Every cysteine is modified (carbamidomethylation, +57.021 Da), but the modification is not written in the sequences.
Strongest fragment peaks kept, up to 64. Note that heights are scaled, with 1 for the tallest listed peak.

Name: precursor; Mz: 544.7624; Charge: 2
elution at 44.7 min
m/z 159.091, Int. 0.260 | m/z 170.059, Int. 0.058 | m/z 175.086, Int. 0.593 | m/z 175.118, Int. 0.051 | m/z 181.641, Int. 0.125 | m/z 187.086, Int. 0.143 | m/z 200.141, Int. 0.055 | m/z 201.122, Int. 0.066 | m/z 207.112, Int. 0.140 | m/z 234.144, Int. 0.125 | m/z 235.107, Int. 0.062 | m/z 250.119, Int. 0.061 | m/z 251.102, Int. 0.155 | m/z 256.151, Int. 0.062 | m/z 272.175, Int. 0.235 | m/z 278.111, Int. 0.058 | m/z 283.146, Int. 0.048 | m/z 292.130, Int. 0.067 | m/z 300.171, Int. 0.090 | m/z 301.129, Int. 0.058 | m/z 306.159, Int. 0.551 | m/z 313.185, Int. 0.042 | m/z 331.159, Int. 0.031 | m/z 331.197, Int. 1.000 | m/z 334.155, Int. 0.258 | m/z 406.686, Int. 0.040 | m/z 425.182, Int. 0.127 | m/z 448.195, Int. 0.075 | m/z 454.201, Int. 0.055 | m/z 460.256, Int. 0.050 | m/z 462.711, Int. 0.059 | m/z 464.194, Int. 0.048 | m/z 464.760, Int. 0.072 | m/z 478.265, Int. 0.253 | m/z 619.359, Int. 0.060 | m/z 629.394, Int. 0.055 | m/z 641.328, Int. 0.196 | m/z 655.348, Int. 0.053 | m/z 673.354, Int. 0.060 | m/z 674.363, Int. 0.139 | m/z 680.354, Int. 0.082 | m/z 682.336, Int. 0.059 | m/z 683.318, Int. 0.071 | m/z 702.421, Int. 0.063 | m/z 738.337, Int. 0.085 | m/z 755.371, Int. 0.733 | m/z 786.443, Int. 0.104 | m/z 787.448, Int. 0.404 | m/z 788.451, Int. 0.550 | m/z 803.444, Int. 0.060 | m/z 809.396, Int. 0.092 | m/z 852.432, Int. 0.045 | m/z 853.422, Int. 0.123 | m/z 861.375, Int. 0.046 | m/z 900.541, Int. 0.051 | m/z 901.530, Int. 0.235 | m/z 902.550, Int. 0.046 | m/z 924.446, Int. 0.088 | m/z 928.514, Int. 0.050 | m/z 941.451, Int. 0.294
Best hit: FWNYFPSK, 99%
Modifications: none; Theoretical neutral mass: 1087.5127 Da; Precursor error: -2.3 ppm; Bond coverage: 6 of 7; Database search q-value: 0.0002; Observed mass: 1087.510 Da; Termini: one end was not made by the enzyme
Interpreted peaks: 331.197 is y3; 755.371 is y6; 306.159 is a2; 941.451 is y7; 159.091 is W immonium; 334.155 is b2; 478.265 is y4; 641.328 is y5; 425.182 is NYF internal; 234.144 is y2; 738.337 is y6-NH3; 448.195 is b3; 250.119 is NY-CO internal; 462.711 is y7-NH3++; 278.111 is NY internal; 301.129 is WN internal; 460.256 is y4-H2O; 464.194 is WNY internal; 313.185 is y3-H2O

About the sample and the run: The origin of the sample is Saccharomyces cerevisiae. The sample: strain: BY4741; material: isolated vacuoles; genotype: wild type; time: stationary phase. Digestion was done with trypsin. The instrument was Orbitrap Eclipse, and the fragmentation method was HCD.